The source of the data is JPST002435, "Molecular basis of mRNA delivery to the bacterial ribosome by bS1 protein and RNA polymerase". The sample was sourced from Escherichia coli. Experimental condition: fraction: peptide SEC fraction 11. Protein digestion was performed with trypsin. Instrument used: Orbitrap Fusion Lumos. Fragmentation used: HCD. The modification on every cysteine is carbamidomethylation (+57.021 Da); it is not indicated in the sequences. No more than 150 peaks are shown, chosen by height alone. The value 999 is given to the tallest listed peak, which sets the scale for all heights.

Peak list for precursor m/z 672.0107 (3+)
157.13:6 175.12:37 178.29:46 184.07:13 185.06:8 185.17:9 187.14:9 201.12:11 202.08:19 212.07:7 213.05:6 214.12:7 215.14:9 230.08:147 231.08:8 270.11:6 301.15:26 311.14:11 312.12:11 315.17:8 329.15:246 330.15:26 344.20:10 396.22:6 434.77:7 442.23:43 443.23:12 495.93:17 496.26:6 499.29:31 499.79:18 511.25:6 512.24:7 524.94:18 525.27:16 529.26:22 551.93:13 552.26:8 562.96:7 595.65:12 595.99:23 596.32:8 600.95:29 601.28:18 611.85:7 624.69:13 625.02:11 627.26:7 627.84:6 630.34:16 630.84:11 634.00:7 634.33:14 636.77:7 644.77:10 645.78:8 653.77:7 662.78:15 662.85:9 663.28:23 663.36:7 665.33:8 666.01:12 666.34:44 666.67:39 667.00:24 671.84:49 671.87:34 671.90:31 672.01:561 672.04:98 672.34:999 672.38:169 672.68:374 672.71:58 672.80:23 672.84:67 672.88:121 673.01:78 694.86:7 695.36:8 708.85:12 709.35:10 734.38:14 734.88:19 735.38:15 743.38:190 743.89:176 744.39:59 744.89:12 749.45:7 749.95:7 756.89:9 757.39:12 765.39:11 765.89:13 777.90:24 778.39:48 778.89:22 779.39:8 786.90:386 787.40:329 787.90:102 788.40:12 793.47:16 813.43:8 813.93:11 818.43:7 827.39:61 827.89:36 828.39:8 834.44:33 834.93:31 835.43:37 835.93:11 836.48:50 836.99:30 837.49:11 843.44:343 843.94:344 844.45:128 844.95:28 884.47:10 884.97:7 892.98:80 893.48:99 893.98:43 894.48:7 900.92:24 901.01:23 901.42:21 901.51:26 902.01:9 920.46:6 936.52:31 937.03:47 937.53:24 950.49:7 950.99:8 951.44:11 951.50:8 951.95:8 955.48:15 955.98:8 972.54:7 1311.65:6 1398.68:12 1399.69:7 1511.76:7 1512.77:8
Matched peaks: 175.12 y(1), 201.12 IS internal, 202.08 a(2), 212.07 b(2)-H2O, 213.05 b(2)-NH3, 230.08 b(2), 231.08 b(2) iso1, 301.15 a(3), 311.14 b(3)-H2O, 312.12 b(3)-NH3, 329.15 b(3), 330.15 b(3) iso1, 434.77 y(7)²⁺, 442.23 b(4), 443.23 b(4) iso1, 499.29 y(8)²⁺, 499.79 y(8)²⁺ iso1, 511.25 b(5)-H2O, 512.24 b(5)-NH3, 529.26 b(5), 595.65 y(15)³⁺, 595.99 y(15)³⁺ iso1, 596.32 y(15)³⁺ iso2, 630.34 y(10)²⁺, 630.84 y(10)²⁺ iso1, 634.00 y(16)³⁺, 634.33 y(16)³⁺ iso1, 666.01 p-H2O³⁺, 666.34 p-NH3³⁺, 666.67 p-NH3³⁺ iso1, 667.00 p-NH3³⁺ iso2, 672.01 p³⁺, 672.34 p³⁺ iso1, 672.68 p³⁺ iso2, 694.86 y(11)²⁺, 695.36 y(11)²⁺ iso1, 734.38 y(12)-H2O²⁺, 734.88 y(12)-NH3²⁺, 735.38 y(12)-NH3²⁺ iso1, 743.38 y(12)²⁺, 743.89 y(12)²⁺ iso1, 744.39 y(12)²⁺ iso2, 744.89 y(12)²⁺ iso3, 777.90 y(13)-H2O²⁺, 778.39 y(13)-NH3²⁺, 778.89 y(13)-NH3²⁺ iso1, 779.39 y(13)-NH3²⁺ iso2, 786.90 y(13)²⁺, 787.40 y(13)²⁺ iso1, 787.90 y(13)²⁺ iso2, 788.40 y(13)²⁺ iso3, 834.44 y(14)-H2O²⁺, 834.93 y(14)-H2O²⁺ iso1, 835.43 y(14)-H2O²⁺ iso2, 835.93 y(14)-H2O²⁺ iso3, 843.44 y(14)²⁺, 843.94 y(14)²⁺ iso1, 844.45 y(14)²⁺ iso2, 844.95 y(14)²⁺ iso3, 892.98 y(15)²⁺, 893.48 y(15)²⁺ iso1, 893.98 y(15)²⁺ iso2, 894.48 y(15)²⁺ iso3, 920.46 b(16)²⁺, 950.49 y(16)²⁺, 950.99 y(16)²⁺ iso1, 951.50 y(16)²⁺ iso2
Peptide: NDVISPEFDENGRPLRR
Certainty: confident
PTMs: none | Error: +3.7 ppm | Intensity explained: 76% | Bond coverage: 10 of 16 | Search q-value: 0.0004 | Source protein: tRNA (guanine-N(7)-)-methyltransferase (trmB, P0A8I6) | Protein positions: 3-19 | Organism: Escherichia coli | Precursor neutral mass: 2013.010 Da